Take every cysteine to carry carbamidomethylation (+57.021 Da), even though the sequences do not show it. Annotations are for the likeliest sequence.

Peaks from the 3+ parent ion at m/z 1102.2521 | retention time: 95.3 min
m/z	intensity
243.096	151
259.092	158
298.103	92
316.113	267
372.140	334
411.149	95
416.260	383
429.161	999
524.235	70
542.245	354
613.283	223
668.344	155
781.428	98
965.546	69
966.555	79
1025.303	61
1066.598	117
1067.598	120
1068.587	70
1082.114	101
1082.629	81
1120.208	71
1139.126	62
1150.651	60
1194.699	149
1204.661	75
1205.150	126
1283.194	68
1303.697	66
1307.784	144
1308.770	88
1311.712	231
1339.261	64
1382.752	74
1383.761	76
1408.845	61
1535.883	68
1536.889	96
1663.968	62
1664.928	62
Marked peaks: 416.26 -> y4 | 668.34 -> y6 | 781.43 -> y7 | 965.55 -> y9 | 1066.60 -> y10 | 1194.70 -> y11 | 1307.78 -> y12 | 1535.88 -> y14 | 1663.97 -> y15 | 1139.13 -> y21++ | 1204.66 -> y22++ | 243.10 -> b2 | 372.14 -> b3 | 429.16 -> b4 | 542.25 -> b5 | 613.28 -> b6 | 966.56 -> y18-NH3++ | 411.15 -> b4-H2O | 524.24 -> b5-H2O | 259.09 -> int. EE | 298.10 -> int. EEG-H2O | 316.11 -> int. EEG | 1067.60 -> y10 iso1 | 1536.89 -> y14 iso1
Candidate: (ac)-AEEGIAAGGVMDVNTALQEVLKTALIHDGLAR
Certainty: high, 99%
Close rivals: none in contention
PTMs: acetylation on the N-terminus; Molecular formula: C142H238N40O48S; Precursor mass error: +6.4 ppm; Backbone bonds with an ion: 16 of 31; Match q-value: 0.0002; Taxon: Mus musculus; Order taken from the database: A1-E2, A7-V10, D12-L17, E19-V20, A24-L25, H27-D28, G29-R32

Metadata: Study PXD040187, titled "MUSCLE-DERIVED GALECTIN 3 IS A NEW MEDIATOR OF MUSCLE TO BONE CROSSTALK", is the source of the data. Source organism: Mus musculus. The digesting enzyme was trypsin. The instrument was Q Exactive.